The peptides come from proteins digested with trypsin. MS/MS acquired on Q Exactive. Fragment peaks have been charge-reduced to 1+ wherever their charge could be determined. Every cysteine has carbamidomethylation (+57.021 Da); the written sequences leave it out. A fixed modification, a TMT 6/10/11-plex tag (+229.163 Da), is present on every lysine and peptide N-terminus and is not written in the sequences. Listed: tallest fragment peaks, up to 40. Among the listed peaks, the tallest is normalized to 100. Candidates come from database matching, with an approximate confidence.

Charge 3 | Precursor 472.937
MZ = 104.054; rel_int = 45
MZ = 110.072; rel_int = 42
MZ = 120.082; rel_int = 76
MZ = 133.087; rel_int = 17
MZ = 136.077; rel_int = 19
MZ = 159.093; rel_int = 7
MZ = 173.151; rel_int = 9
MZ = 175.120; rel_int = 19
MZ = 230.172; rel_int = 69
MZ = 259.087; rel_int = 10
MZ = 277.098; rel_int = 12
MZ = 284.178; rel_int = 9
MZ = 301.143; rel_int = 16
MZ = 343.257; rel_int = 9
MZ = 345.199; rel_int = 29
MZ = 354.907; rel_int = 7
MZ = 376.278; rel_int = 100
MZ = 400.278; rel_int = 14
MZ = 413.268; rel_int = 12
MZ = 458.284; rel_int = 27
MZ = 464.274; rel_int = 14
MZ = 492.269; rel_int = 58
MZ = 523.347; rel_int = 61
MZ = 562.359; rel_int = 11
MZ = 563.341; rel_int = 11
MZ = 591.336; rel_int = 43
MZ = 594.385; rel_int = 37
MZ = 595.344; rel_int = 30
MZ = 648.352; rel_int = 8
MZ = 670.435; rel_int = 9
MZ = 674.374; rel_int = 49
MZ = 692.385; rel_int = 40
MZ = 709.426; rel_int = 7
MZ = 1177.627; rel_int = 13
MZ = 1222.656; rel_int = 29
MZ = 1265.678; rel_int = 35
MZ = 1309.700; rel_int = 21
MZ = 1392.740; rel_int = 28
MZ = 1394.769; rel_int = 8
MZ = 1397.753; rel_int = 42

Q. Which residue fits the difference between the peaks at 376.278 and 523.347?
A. A difference of 147.069 is observed; it matches phenylalanine (F), residue mass 147.068.

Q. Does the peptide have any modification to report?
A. The answer is no.

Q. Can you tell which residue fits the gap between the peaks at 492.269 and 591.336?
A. The observed gap, 99.067, agrees with the residue mass of valine (V), 99.068.

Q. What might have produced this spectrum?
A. DFVTMAFK [firm]

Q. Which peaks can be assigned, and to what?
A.
| m/z | ion |
|---|---|
| 104.054 | imm. M |
| 120.082 | imm. F |
| 230.172 | intact tag |
| 345.199 | b1 |
| 376.278 | y1 |
| 464.274 | a2 |
| 492.269 | b2 |
| 523.347 | y2 |
| 563.341 | a3 |
| 591.336 | b3 |
| 594.385 | y3 |
| 674.374 | b4-18 |
| 692.385 | b4 |

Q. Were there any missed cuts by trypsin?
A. No, none.

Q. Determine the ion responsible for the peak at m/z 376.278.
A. m/z 376.278 is labelled y1, which refers to the last residue (K), charge 1+.